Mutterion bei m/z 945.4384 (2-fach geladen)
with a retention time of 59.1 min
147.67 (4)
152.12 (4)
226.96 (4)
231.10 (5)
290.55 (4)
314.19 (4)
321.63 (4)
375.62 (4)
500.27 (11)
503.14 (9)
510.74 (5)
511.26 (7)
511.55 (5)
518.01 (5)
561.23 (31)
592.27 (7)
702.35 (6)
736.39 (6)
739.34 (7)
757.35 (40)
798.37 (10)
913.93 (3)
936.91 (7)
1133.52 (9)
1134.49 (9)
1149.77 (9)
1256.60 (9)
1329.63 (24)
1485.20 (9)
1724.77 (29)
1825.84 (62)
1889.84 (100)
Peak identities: 561.23 = y(4), 757.35 = y(6) +PV, 1256.60 = y(10), 1133.52 = b(9), 1329.63 = b(11) +PV, 798.37 = b(13)++ +HE, 1724.77 = b(14) +E, 739.34 = y(6)-H2O, 503.14 = b(4)-H2O, 936.91 = precursor-NH3++, 1889.84 = precursor, 500.27 = int. ELKE, 592.27 = int. PVHEE
First choice: (ac)-M(ox)DSELKEEIPVHEEF, 0.90
Monoisotopic mass: 1888.8401 Da
Precursor mass error: +11.7 ppm
Bond coverage: 5 of 14
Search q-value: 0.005
Taxon: Homo sapiens

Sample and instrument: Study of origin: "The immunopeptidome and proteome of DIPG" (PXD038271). Source organism: Homo sapiens. Sample conditions: strain: SU-DIPG35; material: cultured cells; health: diffuse intrinsic pontine glioma; medium: tumor stem medium; extract: HLA-A2 peptide pull-down (BB7.2); method: Q Exactive Plus, nanoLC-MS/MS DDA. The workflow contained no protease digestion step.